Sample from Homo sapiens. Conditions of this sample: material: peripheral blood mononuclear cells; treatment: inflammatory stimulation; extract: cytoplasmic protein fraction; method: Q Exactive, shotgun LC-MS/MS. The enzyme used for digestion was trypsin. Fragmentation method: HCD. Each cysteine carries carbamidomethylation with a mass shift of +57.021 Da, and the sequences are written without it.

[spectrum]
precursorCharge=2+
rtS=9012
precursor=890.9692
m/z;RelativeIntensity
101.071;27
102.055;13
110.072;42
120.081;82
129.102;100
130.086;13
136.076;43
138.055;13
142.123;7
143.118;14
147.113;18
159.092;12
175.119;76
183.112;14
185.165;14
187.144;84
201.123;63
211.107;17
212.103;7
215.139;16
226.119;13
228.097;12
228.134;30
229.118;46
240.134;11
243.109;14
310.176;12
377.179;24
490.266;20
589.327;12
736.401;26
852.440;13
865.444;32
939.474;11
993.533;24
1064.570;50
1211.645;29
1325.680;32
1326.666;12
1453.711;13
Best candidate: EVVQNFAKEFVISDR - 0.99
Modifications: none | Theoretical neutral mass: 1779.9155 Da | Mass error: +4.7 ppm | Explained intensity: 57% | From protein: Coactosin-like protein (COTL1, Q14019) | Position in protein: 103-117 | Taxon: Homo sapiens | Precursor neutral mass: 1779.924 Da
Annotated peaks:
* 101.071 = Imm-Q
* 102.055 = a1
* 120.081 = Imm-F
* 175.119 = y1
* 201.123 = a2
* 211.107 = b2-18
* 228.134 = internal VQ
* 229.118 = b2
* 243.109 = internal QN
* 310.176 = b3-18
* 377.179 = y3
* 490.266 = y4
* 589.327 = y5
* 736.401 = y6
* 865.444 = y7
* 993.533 = y8
* 1064.570 = y9
* 1211.645 = y10
* 1325.680 = y11